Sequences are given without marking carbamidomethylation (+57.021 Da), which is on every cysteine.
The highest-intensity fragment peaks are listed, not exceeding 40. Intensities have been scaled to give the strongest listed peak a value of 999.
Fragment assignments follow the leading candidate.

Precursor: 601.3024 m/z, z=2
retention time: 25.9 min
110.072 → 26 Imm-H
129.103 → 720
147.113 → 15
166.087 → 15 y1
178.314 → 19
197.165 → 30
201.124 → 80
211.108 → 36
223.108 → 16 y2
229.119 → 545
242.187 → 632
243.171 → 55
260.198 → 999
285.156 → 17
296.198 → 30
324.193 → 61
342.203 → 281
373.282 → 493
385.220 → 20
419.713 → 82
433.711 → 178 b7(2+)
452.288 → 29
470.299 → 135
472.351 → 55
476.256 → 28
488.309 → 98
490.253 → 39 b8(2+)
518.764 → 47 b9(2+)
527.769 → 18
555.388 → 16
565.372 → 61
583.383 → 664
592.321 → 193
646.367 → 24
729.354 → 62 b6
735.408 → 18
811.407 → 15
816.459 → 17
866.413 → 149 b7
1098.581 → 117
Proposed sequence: TNERVEHIGF
P(correct): 80%
Measured neutral mass: 1200.590 Da

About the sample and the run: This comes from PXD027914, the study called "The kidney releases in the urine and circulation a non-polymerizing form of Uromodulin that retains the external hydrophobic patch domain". This one is from Homo sapiens. The sample: method: Orbitrap Fusion Lumos, chymotrypsin digest, EThcD. Digestion was done with chymotrypsin. MS/MS fragmentation: HCD.